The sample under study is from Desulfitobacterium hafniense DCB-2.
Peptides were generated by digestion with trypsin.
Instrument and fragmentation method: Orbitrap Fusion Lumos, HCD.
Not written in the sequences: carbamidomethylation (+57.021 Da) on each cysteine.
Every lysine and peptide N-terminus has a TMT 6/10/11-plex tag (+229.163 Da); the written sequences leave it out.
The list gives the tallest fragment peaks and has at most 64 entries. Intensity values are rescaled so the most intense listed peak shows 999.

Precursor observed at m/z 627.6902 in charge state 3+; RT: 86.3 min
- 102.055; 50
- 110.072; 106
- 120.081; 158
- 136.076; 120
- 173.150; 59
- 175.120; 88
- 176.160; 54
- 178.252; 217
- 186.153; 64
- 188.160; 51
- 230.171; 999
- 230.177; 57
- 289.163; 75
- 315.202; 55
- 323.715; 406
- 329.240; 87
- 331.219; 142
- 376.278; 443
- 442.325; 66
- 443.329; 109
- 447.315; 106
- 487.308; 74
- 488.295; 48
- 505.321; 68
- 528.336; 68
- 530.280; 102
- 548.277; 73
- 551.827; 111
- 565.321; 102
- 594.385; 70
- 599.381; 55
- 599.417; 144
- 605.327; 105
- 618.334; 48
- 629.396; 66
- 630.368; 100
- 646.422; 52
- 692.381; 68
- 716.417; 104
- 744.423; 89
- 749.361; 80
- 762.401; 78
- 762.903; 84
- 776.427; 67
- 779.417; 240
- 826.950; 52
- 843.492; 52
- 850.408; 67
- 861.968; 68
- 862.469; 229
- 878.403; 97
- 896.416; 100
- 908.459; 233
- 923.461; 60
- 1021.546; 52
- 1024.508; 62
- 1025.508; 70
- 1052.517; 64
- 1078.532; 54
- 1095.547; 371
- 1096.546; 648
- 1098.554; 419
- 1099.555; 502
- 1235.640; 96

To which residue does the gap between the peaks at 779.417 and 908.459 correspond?
Spacing 129.042 -> glutamate (E), residue mass 129.043.

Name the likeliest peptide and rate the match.
TFSVDEIVDNRK (prob. 99%)

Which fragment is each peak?
immonium E at 102.06; immonium F at 120.08; intact tag at 230.17; y3-NH3++ at 315.20; y3++ at 323.72; b1 at 331.22; y1 at 376.28; y6++ at 487.31; y7++ at 551.83; b3 at 565.32; y3-NH3 at 629.40; y3 at 646.42; y4-NH3 at 744.42; b5 at 779.42; y5-NH3 at 843.49; b6 at 908.46; b7 at 1021.55; b9 at 1235.64

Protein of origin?
Uncharacterized protein (Dhaf_4181, B8FTU7), residues 301 to 312.

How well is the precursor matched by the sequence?
The calculated m/z is 627.6876, so the error is +4.2 ppm.